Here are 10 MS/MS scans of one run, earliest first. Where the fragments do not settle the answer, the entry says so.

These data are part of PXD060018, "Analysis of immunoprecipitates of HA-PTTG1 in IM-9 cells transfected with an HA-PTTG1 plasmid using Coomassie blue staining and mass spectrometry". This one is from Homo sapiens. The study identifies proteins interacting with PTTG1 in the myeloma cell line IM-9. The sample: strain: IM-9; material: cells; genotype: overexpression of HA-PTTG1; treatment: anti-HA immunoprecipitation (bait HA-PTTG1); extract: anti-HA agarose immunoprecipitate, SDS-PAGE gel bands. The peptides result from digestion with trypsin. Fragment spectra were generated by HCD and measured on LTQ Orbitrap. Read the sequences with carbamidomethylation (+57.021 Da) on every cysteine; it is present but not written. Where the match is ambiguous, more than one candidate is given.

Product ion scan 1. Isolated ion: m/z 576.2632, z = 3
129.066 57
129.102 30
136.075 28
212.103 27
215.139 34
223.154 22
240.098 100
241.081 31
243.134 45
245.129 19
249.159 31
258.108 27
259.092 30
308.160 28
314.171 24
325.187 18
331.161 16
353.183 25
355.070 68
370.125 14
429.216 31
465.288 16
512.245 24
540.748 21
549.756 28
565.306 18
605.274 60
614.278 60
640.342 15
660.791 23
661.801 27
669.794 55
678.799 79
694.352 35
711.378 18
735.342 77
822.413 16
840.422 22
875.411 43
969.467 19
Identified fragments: y4 (512.245); y5 (640.342); y6 (711.378); y7 (840.422); y8 (969.467); y9++ (549.756); y10++ (614.278); y11++ (678.799); y12++ (735.342); b2 (258.108); y2-H2O (243.134); y6-NH3 (694.352); y7-H2O (822.413); y9-H2O++ (540.748); y10-H2O++ (605.274); y11-H2O++ (669.794); b2-H2O (240.098); b2-NH3 (241.081); b3-H2O (353.183); int(EE) (259.092)
Candidates: {"EQLEEEEEAKHNLE": 0.99}
Elemental formula: C71H111N19O31
Calculated monoisotopic mass: 1725.7693 Da
Explained intensity: 58%
Protein's organism: Homo sapiens

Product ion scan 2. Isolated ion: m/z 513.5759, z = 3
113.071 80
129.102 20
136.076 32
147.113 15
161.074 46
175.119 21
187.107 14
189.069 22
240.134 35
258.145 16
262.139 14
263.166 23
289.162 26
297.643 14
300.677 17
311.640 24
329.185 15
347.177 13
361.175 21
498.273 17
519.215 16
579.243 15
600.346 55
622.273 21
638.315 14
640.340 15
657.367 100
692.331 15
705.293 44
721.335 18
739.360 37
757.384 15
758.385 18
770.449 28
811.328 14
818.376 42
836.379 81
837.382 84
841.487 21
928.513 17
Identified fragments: y1 (175.119); y2 (289.162); y4 (519.215); y5 (705.293); y6 (818.376); b5 (622.273); b5++ (311.640); b6 (721.335); b6++ (361.175); imm(Y) (136.076)
Candidates: {"PSHYHVLWDDNR": 0.99}
Elemental formula: C69H95N21O20
Calculated monoisotopic mass: 1537.7062 Da
Explained intensity: 23%
Protein's organism: Homo sapiens

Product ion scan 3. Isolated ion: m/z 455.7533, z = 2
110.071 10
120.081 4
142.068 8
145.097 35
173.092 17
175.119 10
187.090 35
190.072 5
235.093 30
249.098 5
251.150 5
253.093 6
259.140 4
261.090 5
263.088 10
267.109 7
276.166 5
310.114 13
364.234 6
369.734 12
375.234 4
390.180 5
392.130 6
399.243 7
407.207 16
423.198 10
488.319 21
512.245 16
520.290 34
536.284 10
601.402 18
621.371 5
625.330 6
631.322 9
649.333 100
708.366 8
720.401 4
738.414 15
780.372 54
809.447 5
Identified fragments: y5 (512.245); y6 (625.330); y7 (738.414); y8 (809.447); b2 (173.092); b7 (708.366); y7-H2O (720.401); a2 (145.097); int(HDG) (310.114); int(LIH) (364.234); int(IHDG) (423.198); imm(H) (110.071)
Candidates: {"TALIHDGLA": 0.99}
Elemental formula: C40H67N11O13
Calculated monoisotopic mass: 909.4920 Da
Explained intensity: 25%
Protein's organism: Homo sapiens

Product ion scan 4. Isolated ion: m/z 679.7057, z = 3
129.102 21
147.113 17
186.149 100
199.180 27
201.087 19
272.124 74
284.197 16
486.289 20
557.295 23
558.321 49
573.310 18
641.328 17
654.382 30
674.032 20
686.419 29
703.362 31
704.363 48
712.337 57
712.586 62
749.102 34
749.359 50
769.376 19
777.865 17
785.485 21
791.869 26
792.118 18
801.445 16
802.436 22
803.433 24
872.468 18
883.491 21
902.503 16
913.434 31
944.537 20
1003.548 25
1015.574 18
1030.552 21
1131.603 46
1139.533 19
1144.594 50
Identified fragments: y1 (147.113); y6 (558.321); y7 (686.419); y8 (785.485); y17++ (883.491); b2 (272.124); b5 (641.328); b6 (769.376); b8 (913.434); b10 (1139.533); y1-H2O (129.102); precursor-NH3+++ (674.032)
Candidates: {"[Carbamyl]-EVQLQQSGPELVKPGASVK": 0.90}
Elemental formula: C88H149N25O30
Calculated monoisotopic mass: 2036.0902 Da
Explained intensity: 28%

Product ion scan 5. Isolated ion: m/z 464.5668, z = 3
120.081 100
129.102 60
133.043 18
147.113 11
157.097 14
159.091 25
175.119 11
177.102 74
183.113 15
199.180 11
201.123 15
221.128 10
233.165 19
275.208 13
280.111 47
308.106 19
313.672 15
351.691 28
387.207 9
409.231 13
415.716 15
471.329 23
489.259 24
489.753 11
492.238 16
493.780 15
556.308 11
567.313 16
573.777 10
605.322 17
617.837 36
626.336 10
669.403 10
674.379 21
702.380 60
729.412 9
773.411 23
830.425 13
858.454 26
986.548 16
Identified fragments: y1 (175.119); y5 (626.336); y5++ (313.672); y6 (773.411); y6++ (387.207); y7 (830.425); y7++ (415.716); y9-NH3++ (573.777); a2 (201.123); imm(F) (120.081); imm(W) (159.091)
Candidates: {"EVWFGFHQSVR": 0.85}
Elemental formula: C66H90N18O16
Calculated monoisotopic mass: 1390.6782 Da
Explained intensity: 27%

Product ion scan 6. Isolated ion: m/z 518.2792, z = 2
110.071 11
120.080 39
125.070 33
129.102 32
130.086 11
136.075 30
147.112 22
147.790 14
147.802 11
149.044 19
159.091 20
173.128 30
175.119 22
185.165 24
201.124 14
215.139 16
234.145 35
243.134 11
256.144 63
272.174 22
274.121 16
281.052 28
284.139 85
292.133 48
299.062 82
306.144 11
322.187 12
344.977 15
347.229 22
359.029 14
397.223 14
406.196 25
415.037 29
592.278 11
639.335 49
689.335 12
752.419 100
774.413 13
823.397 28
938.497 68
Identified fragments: y1 (147.112); y2 (234.145); y3 (347.229); y5 (639.335); y6 (752.419); y7 (938.497); b2 (284.139); b3 (397.223); b5 (689.335); y1-H2O (129.102); y1-NH3 (130.086); a2 (256.144); int(IS-CO) (173.128); int(IS) (201.124); int(EI-CO) (215.139); int(EI) (243.134); int(IYE) (406.196); int(WIYE) (592.278); imm(Y) (136.075); imm(W) (159.091)
Candidates: {"PWIYEISK": 0.99}
Elemental formula: C51H74N10O13
Calculated monoisotopic mass: 1034.5437 Da
Explained intensity: 58%

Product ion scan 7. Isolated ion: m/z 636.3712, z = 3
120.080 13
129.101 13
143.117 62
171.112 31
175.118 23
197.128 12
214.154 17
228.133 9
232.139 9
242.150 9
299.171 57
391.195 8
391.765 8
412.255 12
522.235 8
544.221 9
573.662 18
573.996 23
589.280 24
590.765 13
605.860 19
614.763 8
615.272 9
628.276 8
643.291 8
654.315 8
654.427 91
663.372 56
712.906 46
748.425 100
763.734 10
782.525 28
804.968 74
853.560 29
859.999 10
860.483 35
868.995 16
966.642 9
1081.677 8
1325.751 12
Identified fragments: nothing assigned
Candidates: unidentified

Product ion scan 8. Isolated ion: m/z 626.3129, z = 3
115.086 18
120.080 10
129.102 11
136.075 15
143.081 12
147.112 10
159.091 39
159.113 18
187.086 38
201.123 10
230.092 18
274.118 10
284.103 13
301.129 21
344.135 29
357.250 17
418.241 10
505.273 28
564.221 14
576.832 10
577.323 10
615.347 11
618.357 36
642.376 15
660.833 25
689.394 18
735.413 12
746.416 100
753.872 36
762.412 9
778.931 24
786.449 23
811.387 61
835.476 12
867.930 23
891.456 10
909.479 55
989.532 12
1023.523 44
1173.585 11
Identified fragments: y1 (147.112); y3 (357.250); y6 (615.347); y7 (762.412); y8 (891.456); y11 (1173.585); y12++ (660.833); y13++ (753.872); y14++ (811.387); y15++ (867.930); b2 (143.081); y1-H2O (129.102); a2 (115.086); imm(F) (120.080); imm(W) (159.091)
Candidates: {"AAIDWFD[Dehydrated]GKEFSGNPIK": 0.85}
Elemental formula: C88H125N21O25
Calculated monoisotopic mass: 1875.9155 Da
Explained intensity: 34%
Protein's organism: Homo sapiens

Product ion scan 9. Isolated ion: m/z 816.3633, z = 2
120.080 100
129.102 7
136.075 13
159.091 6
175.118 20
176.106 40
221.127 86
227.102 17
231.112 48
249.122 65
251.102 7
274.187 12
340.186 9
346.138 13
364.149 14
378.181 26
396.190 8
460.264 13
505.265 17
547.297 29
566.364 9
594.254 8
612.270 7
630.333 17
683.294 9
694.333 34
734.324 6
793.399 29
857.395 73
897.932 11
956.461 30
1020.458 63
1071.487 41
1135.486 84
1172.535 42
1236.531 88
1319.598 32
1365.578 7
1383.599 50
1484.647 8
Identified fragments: y1 (175.118); y2 (274.187); y3 (460.264); y4 (547.297); y5 (694.333); y6 (857.395); y7 (1020.458); y8 (1135.486); y9 (1236.531); y10 (1383.599); y11 (1484.647); b2 (249.122); b3 (396.190); b5 (612.270); y5-CH4SO (630.333); y6-CH4SO (793.399); y7-CH4SO (956.461); y8-CH4SO (1071.487); y9-CH4SO (1172.535); y10-CH4SO (1319.598); y10-H2O (1365.578); y10-H2O++ (683.294); b2-H2O (231.112); b3-H2O (378.181); b5-H2O (594.254); a2 (221.127); int(FTD-H2O) (346.138); int(FTD) (364.149); imm(F) (120.080); imm(Y) (136.075); imm(W) (159.091)
Candidates: {"FTFTDYYM[Oxidation]SWVR": 0.99}
Elemental formula: C78H102N16O21S
Calculated monoisotopic mass: 1630.7126 Da
Explained intensity: 90%

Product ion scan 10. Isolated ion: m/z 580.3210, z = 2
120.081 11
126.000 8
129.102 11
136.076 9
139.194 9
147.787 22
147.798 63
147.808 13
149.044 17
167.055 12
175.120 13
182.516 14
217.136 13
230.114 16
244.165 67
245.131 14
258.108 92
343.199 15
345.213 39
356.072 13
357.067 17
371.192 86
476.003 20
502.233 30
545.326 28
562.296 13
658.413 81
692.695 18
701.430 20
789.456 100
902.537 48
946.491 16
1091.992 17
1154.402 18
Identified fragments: y2 (244.165); y3 (345.213); y5 (545.326); y6 (658.413); y7 (789.456); y8 (902.537); b2 (258.108); b3 (371.192); b4 (502.233); y1-H2O (129.102); a2 (230.114); a3 (343.199); int(LM-CO) (217.136); int(LM) (245.131)
Candidates: {"[Carbamyl]-DVLMISLTPK": 0.85}
Elemental formula: C51H90N12O16S
Calculated monoisotopic mass: 1158.6318 Da
Explained intensity: 65%